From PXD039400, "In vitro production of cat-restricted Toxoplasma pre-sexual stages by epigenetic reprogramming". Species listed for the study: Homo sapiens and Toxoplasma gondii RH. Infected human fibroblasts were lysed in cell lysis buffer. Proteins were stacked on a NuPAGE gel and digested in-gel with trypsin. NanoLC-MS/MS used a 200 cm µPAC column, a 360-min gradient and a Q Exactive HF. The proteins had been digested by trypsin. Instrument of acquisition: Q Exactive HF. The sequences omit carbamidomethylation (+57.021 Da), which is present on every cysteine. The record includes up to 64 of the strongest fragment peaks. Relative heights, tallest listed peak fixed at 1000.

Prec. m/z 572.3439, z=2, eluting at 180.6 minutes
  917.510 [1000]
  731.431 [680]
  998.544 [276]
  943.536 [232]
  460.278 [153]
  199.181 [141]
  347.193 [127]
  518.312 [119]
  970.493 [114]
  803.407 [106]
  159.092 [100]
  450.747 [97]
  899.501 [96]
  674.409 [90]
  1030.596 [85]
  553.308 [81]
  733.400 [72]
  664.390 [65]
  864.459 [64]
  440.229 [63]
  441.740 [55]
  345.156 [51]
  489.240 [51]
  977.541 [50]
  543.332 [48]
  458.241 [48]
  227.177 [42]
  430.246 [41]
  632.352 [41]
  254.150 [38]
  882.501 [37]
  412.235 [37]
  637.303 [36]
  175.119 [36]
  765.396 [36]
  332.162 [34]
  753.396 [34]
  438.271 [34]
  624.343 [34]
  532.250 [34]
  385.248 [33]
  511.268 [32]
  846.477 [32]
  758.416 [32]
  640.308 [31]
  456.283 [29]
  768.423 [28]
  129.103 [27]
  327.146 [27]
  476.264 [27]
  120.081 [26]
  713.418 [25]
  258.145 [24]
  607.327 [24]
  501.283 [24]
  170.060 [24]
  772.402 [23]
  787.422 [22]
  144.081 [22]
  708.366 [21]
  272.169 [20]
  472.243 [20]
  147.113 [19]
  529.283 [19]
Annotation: 129.103 [y1-18]; 147.113 [y1]; 159.092 [imm(W)]; 199.181 [a2]; 227.177 [b2]; 258.145 [y2-18]; 327.146 [int WGT-18]; 345.156 [int WGT]; 347.193 [y3]; 385.248 [int GTII]; 450.747 [y8-17^2]; 458.241 [int LWGT]; 460.278 [y4]; 674.409 [y6]; 713.418 [y7-18]; 731.431 [y7]; 899.501 [y8-18]; 917.510 [y8]; 1030.596 [y9]
Top hit: LLWGTIIAEK
Confidence: 99%
Mods: none | Monoisotopic mass: 1142.6699 Da | Mass error: +2.9 ppm | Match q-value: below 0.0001